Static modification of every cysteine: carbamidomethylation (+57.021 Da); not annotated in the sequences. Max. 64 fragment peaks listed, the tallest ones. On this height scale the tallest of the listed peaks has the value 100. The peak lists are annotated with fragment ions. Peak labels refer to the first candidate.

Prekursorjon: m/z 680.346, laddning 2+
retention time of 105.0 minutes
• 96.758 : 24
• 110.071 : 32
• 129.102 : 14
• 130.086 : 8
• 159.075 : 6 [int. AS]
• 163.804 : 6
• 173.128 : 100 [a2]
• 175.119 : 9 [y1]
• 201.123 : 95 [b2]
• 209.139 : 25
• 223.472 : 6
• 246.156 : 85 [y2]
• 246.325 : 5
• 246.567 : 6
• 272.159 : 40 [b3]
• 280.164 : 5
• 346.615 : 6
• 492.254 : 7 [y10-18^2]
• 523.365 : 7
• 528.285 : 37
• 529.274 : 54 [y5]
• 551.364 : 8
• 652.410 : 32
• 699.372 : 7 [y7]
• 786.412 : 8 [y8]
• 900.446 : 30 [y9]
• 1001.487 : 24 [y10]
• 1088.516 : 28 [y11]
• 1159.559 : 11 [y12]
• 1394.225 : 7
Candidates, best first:
- SLASTNSGLPAN[+0.9840]AR (confidence 0.98)
Chemical formula: C55H94N18O22
Explained intensity: 69%
Measured neutral mass: 1358.677 Da
Order taken from the database: S1-L2, G8-L9, P10-N12

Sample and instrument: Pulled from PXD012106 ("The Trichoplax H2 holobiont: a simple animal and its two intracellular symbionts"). The sample originates from Trichoplax sp. H2. The digesting enzyme was trypsin. How were the spectra acquired? On Q Exactive, using HCD.